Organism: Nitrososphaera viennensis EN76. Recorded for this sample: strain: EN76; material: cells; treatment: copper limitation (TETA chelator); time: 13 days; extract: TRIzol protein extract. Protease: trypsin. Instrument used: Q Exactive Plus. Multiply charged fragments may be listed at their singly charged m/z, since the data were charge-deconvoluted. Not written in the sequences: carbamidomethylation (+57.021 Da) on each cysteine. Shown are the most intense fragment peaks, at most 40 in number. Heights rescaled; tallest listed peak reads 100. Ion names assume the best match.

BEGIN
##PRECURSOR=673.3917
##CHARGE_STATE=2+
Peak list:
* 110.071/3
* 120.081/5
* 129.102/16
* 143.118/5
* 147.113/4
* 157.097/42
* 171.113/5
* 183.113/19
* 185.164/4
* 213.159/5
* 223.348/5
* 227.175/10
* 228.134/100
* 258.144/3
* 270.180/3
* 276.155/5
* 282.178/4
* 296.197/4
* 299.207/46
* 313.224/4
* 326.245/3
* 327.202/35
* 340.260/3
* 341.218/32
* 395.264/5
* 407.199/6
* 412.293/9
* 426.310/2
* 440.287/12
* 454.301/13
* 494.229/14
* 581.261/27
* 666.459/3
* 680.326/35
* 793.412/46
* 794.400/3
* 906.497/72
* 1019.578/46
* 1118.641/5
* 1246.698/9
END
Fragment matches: y1 +K (147.11), y2 +E (276.16), y3 +M (407.20), y4 +S (494.23), y5 +S (581.26), y6 +V (680.33), y7 +L (793.41), y8 +L (906.50), y9 +I (1019.58), y10 +V (1118.64), y12 +GA (1246.70), b2 +VG (157.10), b3 +A (228.13), b4 +V (327.20), b5 +I (440.29), b7 +LL (666.46), y2-18 (258.14), a2 (129.10), a4 (299.21), a5 (412.29), internal AV-28 (143.12), internal AV (171.11), internal VI-28 (185.16), internal VI (213.16), internal IL (227.18), internal VIL (326.25), internal ILL (340.26), internal GAVI (341.22)
Assignment: VGAVILLVSSMEK (99%)
Calculated monoisotopic mass: 1344.7687 Da; Explained intensity: 90%; Source protein: Putative glyoxalase/bleomycin resistance protein/dioxygenase (NVIE_003830, A0A060HGV2); Location: 34-46; Observed mass: 1344.769 Da